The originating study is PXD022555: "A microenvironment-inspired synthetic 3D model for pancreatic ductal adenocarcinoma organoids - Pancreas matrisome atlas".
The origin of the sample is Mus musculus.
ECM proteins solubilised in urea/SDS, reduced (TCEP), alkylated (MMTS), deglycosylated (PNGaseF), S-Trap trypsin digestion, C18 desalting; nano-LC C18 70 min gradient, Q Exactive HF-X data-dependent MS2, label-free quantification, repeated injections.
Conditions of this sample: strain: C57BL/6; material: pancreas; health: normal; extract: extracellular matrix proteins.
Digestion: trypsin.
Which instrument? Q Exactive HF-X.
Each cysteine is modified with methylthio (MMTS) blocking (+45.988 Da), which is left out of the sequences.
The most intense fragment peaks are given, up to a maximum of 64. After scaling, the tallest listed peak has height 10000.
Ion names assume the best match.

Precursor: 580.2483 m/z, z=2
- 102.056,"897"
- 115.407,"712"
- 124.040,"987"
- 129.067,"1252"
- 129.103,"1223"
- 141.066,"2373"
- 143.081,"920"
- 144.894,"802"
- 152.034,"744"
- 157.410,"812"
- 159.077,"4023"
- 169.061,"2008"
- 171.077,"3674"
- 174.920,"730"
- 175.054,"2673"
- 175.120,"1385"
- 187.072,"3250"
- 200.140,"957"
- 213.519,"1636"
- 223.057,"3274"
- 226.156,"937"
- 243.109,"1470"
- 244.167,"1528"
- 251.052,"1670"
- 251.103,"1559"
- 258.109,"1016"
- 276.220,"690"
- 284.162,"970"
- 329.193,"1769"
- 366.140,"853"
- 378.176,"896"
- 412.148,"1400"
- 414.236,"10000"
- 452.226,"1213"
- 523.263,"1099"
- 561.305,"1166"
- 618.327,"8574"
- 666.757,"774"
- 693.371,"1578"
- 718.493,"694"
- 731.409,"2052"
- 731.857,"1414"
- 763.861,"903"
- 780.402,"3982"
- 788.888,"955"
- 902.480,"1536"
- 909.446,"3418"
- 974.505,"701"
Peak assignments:
m/z 175.120: y1 +R
m/z 452.226: y4 +GGY
m/z 523.263: y5 +A
m/z 693.371: y7 +LG
m/z 780.402: y8 +S
m/z 909.446: y9 +E
m/z 251.052: b2 +TC
m/z 378.176: y3-NH3
m/z 223.057: a2
m/z 243.109: internal GAGG
m/z 102.056: imm E
Assignment: TCESLGAGGYR
Certainty: 99%
Alternatives: -
Share of listed intensity explained: 23%
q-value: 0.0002
From protein: Basement membrane-specific heparan sulfate proteoglycan core protein (Hspg2, Q05793)
Location: 1627-1637
Observed mass: 1158.482 Da